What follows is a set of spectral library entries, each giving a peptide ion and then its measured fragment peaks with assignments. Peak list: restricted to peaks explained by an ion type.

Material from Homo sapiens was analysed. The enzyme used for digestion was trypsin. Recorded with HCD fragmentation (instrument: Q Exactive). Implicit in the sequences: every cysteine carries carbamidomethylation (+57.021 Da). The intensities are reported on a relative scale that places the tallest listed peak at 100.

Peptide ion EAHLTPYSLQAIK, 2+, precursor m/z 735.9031
x 101.071 | height 6 | id Imm-Q / x 102.055 | height 15 | id a1 / x 110.072 | height 83 | id Imm-H / x 129.102 | height 22 | id y1-H2O / x 130.086 | height 17 | id y1-NH3
x 136.075 | height 13 | id Imm-Y / x 147.113 | height 35 | id y1 / x 201.124 | height 5 | id SL internal / x 209.103 | height 7 | id AH internal / x 215.140 | height 4 | id LT internal
x 223.156 | height 11 | id HL-CO internal / x 242.150 | height 4 | id LQ internal / x 251.150 | height 25 | id HL internal / x 260.195 | height 11 | id y2 / x 320.136 | height 44 | id b3-H2O
x 331.232 | height 4 | id y3 / x 338.146 | height 100 | id b3 / x 352.197 | height 7 | id HLT internal / x 400.220 | height 5 | id SLQA internal / x 423.235 | height 12 | id a4
x 433.218 | height 7 | id b4-H2O / x 450.217 | height 4 | id b8²⁺ / x 451.231 | height 26 | id b4 / x 534.265 | height 18 | id b5-H2O / x 552.274 | height 16 | id b5
x 572.374 | height 4 | id y5 / x 635.858 | height 13 | id y11²⁺ / x 660.332 | height 13 | id PYSLQA internal / x 919.528 | height 65 | id y8 / x 1020.575 | height 44 | id y9
x 1133.640 | height 14 | id y10
Est. probability: 0.99